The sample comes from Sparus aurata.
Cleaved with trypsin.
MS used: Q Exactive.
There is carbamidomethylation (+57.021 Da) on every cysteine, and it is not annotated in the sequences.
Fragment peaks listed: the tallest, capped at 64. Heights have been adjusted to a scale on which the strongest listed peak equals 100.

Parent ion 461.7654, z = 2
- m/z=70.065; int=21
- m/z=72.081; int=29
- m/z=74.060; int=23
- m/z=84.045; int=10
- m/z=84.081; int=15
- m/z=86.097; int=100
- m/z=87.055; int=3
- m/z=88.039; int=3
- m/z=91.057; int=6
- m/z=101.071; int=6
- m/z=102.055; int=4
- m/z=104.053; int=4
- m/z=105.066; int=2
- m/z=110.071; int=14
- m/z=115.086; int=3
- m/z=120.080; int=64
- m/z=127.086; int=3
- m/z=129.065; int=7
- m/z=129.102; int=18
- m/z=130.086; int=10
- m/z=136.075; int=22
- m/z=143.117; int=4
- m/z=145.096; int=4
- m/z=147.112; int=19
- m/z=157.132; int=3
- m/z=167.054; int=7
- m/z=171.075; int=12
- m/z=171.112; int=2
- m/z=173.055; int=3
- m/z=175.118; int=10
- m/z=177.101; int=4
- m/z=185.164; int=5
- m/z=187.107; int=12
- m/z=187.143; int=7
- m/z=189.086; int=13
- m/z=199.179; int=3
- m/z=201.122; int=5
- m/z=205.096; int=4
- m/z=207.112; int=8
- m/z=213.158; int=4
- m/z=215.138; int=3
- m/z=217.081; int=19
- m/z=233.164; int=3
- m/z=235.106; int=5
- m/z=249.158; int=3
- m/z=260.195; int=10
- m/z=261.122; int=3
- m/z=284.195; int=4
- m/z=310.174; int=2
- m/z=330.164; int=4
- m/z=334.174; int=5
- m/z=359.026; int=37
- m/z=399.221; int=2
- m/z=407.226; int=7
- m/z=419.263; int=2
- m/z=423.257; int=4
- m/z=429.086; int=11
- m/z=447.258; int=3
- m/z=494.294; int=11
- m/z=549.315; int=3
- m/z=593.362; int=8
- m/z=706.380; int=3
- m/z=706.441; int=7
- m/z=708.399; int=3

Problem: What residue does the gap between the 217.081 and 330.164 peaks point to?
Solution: The spacing of 113.083 matches leucine or isoleucine (L/I), whose residue mass is 113.084.

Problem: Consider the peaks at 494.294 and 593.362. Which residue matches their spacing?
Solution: That is a gap of 99.068, so it matches valine (V) (residue mass 99.068).

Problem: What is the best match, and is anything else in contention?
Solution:
* TDLVAYLK - confident

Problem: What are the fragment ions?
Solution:
72.081: immonium V
74.060: a1+
84.081: immonium K-NH3
86.097: immonium L/I
88.039: immonium D
129.102: y1-H2O+
130.086: y1-NH3+
136.075: immonium Y
143.117: internal-VA-CO
147.112: y1+
171.112: internal-VA
185.164: internal-LV-CO
189.086: a2+
207.112: internal-AY-CO
213.158: internal-LV
217.081: b2+
235.106: internal-AY
260.195: y2+
284.195: internal-LVA
330.164: b3+
334.174: internal-VAY
399.221: internal-DLVA
423.257: y3+
447.258: internal-LVAY
494.294: y4+
593.362: y5+
706.441: y6+

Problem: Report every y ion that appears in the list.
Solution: y1, y2, y3, y4, y5 and y6.

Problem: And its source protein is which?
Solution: Cytochrome c (CYCS, A0A0F6MX79), residues 93 to 100.

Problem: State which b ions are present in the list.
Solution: b2 and b3.